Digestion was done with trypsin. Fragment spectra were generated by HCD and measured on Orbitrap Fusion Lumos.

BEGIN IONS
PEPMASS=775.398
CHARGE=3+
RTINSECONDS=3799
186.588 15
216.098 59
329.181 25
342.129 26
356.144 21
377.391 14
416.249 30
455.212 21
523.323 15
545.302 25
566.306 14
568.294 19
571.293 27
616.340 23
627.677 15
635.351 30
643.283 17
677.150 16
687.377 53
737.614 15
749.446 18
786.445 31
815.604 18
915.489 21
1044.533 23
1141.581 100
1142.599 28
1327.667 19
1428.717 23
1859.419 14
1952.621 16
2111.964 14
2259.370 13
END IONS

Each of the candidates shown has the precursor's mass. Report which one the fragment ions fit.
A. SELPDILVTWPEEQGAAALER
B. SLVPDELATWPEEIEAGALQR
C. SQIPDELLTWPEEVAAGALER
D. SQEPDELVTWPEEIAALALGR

C; SQIPDELLTWPEEVAAGALER. Counting the matched b and y ions gives 1 for A, 0 for B, 12 for C and 1 for D.

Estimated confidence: confident, 99%
Ions assigned:
545.30: y5+
616.34: y6+
687.38: y7+
786.45: y8+
915.49: y9+
1044.53: y10+
1141.58: y11+
571.29: y11++
1327.67: y12+
1428.72: y13+
216.10: b2+
329.18: b3+
342.13: int PDE
356.14: int PEE
455.21: int IPDE
568.29: int PDELL